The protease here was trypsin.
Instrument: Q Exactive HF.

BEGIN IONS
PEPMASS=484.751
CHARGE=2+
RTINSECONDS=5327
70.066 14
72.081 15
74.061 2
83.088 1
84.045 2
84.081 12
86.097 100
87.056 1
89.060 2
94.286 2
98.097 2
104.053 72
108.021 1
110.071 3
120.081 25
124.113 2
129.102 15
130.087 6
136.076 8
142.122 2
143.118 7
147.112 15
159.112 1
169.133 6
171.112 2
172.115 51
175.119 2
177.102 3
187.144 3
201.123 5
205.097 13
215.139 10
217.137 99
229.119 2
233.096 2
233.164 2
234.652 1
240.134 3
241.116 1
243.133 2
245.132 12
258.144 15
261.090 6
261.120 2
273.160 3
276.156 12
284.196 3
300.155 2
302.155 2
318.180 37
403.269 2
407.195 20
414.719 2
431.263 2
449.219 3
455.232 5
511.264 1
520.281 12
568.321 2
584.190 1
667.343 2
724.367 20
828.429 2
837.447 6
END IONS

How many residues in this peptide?
It contains 8 residues.

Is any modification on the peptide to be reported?
No, none.

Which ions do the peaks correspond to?
y1 147.11; y2 276.16; y3 407.20; y4 520.28; y5 667.34; y6 724.37; y7 837.45; b2 245.13; b3 302.16; b4 449.22; y1-H2O 129.10; y1-NH3 130.09; y2-H2O 258.14; a2 217.14; LG-CO internal 143.12; LG internal 171.11; GF-CO internal 177.10; GF internal 205.10; ME-CO internal 233.10; ME internal 261.09; LGF internal 318.18; LGFL internal 431.26; imm. E-H2O 84.05; imm. K-NH3 84.08; imm. L/I 86.10; imm. M 104.05; imm. F 120.08

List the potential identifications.
MLGFLMEK (almost certain, 99%)

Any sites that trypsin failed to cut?
There are none.

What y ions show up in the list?
y1, y2, y3, y4, y5, y6 and y7.